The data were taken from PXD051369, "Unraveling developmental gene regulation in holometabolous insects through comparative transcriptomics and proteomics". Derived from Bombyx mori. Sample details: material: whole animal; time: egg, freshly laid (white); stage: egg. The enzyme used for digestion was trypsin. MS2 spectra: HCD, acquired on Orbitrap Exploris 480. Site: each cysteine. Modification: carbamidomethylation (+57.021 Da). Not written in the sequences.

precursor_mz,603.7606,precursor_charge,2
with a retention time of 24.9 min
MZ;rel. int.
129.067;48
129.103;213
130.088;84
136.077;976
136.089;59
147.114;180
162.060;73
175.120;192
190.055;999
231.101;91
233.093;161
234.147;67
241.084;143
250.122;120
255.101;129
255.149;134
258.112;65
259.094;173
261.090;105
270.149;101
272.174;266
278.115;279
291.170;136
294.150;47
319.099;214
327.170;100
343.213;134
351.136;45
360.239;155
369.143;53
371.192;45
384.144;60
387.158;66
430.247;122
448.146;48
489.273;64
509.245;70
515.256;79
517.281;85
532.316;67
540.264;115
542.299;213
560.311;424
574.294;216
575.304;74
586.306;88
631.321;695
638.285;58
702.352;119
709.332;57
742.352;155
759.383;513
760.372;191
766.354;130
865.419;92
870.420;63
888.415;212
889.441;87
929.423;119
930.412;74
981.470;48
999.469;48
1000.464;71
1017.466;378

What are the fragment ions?
y1 at 175.120 | y2 at 272.174 | y3 at 343.213 | y4 at 430.247 | y5 at 517.281 | y6 at 574.294 | y7 at 631.321 | y8 at 759.383 | y9 at 888.415 | y10 at 1017.466 | y10++ at 509.245 | b1 at 190.055 | b2 at 319.099 | b3 at 448.146 | y2-NH3 at 255.149 | y8-NH3 at 742.352 | y8-H2O++ at 371.192 | y9-H2O at 870.420 | y10-H2O at 999.469 | b2-CH4SO at 255.101 | b3-CH4SO at 384.144 | a1 at 162.060 | int EE-CO at 231.101 | int EE-H2O at 241.084 | int EQ at 258.112 | int EE at 259.094

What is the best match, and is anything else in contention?
(+42.01)-M(+15.99)EEQGGSSAPR, 99%